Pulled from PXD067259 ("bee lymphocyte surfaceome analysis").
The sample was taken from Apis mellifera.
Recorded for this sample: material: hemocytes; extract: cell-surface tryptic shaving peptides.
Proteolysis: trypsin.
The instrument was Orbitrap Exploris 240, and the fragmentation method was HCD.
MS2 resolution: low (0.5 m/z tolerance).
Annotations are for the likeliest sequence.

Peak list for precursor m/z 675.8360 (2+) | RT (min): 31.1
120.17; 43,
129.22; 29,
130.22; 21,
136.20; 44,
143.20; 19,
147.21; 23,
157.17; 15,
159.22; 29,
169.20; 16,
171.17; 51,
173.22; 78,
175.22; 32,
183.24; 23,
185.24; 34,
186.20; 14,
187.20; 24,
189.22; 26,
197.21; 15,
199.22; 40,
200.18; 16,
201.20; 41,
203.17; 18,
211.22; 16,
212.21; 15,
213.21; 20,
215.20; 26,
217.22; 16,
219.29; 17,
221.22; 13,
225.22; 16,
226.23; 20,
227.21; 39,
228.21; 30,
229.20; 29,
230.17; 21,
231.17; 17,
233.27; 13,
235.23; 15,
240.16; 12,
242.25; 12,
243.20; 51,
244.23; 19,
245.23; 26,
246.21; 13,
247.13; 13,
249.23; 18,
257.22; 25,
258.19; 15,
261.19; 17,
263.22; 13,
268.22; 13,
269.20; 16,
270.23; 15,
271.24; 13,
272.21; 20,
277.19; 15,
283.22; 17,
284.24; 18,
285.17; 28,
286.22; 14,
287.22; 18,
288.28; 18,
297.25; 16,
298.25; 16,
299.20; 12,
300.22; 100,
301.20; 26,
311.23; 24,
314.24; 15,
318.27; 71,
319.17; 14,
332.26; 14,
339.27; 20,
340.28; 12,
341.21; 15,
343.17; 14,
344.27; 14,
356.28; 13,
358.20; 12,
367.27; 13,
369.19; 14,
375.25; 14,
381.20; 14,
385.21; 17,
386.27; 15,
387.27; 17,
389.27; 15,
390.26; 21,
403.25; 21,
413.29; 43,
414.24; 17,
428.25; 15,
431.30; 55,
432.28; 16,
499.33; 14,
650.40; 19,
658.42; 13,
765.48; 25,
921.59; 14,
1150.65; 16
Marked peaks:
- immonium F, 120.17
- y1-H2O, 157.17
- a2, 173.22
- y1, 175.22
- b2-H2O, 183.24
- b2, 201.20
- y2-H2O, 285.17
- a3, 288.28
- b4-NH3, 413.29
- y5, 650.40
- y6, 765.48
- y8, 921.59
- y10, 1150.65
Proposed peptides:
1) SIDNGVDSFLQR: 75%